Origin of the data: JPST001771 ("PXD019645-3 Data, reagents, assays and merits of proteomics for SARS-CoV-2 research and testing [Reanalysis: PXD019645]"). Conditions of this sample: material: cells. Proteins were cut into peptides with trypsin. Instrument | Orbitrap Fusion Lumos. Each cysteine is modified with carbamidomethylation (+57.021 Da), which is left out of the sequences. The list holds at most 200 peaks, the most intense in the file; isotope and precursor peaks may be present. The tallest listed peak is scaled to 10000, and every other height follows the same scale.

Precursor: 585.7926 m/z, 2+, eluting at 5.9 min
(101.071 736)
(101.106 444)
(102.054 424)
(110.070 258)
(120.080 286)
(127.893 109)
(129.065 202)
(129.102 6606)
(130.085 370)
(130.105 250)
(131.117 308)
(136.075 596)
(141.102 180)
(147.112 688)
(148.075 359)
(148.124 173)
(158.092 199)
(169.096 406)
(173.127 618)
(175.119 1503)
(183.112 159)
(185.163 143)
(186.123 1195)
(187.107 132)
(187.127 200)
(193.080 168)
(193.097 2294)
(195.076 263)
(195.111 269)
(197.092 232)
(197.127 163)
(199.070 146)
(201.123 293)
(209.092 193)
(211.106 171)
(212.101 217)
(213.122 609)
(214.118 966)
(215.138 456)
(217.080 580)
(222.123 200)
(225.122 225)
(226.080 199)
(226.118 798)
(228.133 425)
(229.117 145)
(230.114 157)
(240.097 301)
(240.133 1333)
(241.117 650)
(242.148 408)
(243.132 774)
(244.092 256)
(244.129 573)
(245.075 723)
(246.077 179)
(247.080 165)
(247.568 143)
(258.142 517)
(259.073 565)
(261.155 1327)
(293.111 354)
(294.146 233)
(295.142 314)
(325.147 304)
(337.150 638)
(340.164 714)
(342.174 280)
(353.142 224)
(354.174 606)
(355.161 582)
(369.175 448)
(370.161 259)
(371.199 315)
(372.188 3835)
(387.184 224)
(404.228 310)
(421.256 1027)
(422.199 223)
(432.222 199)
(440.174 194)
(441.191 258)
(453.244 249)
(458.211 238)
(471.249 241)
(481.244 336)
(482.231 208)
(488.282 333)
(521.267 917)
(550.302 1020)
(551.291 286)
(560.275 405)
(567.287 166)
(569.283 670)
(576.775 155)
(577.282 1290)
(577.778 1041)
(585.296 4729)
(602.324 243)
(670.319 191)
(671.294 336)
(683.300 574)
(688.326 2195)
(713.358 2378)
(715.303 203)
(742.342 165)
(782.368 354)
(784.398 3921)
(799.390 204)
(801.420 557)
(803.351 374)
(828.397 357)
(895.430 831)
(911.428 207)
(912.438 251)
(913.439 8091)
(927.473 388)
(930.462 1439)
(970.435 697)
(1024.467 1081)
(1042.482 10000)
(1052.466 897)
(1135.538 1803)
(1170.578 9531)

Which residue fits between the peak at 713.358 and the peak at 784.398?
gap=71.040; residue=alanine (A); residue mass=71.037

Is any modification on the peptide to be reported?
Negative.

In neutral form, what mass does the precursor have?
From (m/z − 1.00728) × 2 we get 1169.571 Da.

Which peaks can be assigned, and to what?
175.119 = y1 +R, 421.256 = y3 +FV, 550.302 = y4 +E, 713.358 = y5 +Y, 784.398 = y6 +A, 913.439 = y7 +E, 1042.482 = y8 +E, 258.142 = b2 +KE, 387.184 = b3 +E, 158.092 = y1-NH3, 404.228 = y3-NH3, 895.430 = y7-H2O, 1024.467 = y8-H2O, 240.133 = b2-H2O, 241.117 = b2-NH3, 369.175 = b3-H2O, 370.161 = b3-NH3, 441.191 = b4-NH3, 101.106 = a1, 577.282 = precursor-NH3(2+), 1170.578 = precursor, 102.054 = Imm-E, 120.080 = Imm-F, 136.075 = Imm-Y

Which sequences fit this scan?
KEEAYEFVR
Certainty: very high, 99%

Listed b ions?
b2 and b3.